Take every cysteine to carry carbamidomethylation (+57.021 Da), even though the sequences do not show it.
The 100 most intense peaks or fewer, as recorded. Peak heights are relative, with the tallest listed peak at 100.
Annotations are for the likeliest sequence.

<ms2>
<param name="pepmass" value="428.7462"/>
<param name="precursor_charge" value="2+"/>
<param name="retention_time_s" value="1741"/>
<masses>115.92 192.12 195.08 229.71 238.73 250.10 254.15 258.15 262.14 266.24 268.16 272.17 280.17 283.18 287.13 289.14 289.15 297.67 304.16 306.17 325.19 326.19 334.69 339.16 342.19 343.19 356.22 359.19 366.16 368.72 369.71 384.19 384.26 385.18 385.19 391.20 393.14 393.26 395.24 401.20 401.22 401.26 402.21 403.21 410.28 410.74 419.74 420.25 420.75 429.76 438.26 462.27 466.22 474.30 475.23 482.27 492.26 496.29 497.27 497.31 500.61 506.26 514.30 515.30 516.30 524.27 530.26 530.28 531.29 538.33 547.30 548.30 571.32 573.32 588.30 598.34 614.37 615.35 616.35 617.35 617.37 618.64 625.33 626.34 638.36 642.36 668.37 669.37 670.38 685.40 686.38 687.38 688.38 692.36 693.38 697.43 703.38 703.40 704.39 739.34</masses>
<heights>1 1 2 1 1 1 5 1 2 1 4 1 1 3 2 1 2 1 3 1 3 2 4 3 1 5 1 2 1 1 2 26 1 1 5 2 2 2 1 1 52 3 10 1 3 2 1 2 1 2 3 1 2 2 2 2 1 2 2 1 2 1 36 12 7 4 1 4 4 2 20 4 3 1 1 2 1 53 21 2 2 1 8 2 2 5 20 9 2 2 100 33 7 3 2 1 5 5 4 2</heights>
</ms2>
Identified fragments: y2-NH3 at 287.13; y2 at 304.16; b4-H2O at 325.19; y6-H2O²⁺ at 334.69; b4 at 343.19; y3-NH3 at 384.19; y3-NH3 isotope at 385.19; y3 at 401.22; y3 isotope at 402.21; y3 2nd isotope at 403.21; prec-H2O²⁺ at 419.74; y4-H2O at 496.29; y4-NH3 at 497.27; y4 at 514.30; y5 at 615.35; y5 isotope at 616.35; y5 2nd isotope at 617.35; y6-H2O at 668.37; y6-H2O isotope at 669.37; y6 at 686.38; y6 isotope at 687.38; y6 2nd isotope at 688.38
Assignment: GLATLPER [0.99]
Mods: none; Monoisotopic mass: 855.4814 Da; Mass error: -4.2 ppm; Share of listed intensity explained: 66%; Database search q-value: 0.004; Taxon: Homo sapiens; Specificity: one end was not made by the enzyme; Order not fixed by the main ion series: G1-L2, E7-R8

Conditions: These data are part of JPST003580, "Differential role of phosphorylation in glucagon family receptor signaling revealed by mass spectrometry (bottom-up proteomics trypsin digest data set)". Taxon: Homo sapiens. Sample conditions: strain: FreeStyle 293-F; material: cells; treatment: glucagon (1-29); dose: 1 µM; time: 10 min. The proteins had been digested by trypsin.